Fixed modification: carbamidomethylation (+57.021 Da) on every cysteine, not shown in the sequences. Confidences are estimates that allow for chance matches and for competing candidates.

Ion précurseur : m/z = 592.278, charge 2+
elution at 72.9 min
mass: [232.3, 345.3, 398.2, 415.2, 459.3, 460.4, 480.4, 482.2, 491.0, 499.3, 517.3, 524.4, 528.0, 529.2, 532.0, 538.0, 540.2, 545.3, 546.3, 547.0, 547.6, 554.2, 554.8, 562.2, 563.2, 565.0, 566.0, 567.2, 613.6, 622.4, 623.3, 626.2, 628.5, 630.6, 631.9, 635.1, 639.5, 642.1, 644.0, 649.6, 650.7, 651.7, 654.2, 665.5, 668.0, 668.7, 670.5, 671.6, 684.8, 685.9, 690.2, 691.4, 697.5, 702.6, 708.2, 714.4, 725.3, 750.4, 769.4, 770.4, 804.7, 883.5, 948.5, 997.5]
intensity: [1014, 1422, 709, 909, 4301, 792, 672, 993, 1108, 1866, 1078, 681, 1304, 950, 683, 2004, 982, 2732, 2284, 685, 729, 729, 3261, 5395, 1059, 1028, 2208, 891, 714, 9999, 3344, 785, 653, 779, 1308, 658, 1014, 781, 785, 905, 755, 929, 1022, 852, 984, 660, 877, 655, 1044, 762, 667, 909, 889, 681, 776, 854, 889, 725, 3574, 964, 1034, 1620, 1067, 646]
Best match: DANNFYNLRG, 0.99
Mods: none
Chemical formula: C51H74N16O17
Theoretical neutral mass: 1182.5418 Da
Source protein: 1,3-beta-glucan synthase component bgs4 (bgs4, O74475)
Species: Schizosaccharomyces pombe
Precursor neutral mass: 1182.541 Da
Residues the ladder does not order: D1-A2
Assignments:
y_2 232.3
y_3 345.3
b_4-NH3 398.2
b_4 415.2
y_4 459.3
y_4 13C 460.4
y_8²⁺ 499.3
b_9²⁺ 554.8
b_5 562.2
b_5 13C 563.2
y_5 622.4
y_5 13C 623.3
b_6-NH3 708.2
b_6 725.3
y_6 769.4
y_6 13C 770.4
y_7 883.5
y_8 997.5

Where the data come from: The sample was taken from Schizosaccharomyces pombe OY26. The sample: strain: oy26; material: whole cell lysate; extract: in-gel digest with AspN. Proteolysis: Asp-N. Recorded with CID fragmentation (instrument: LTQ Orbitrap Elite). Fragment m/z values are accurate only to about 0.5.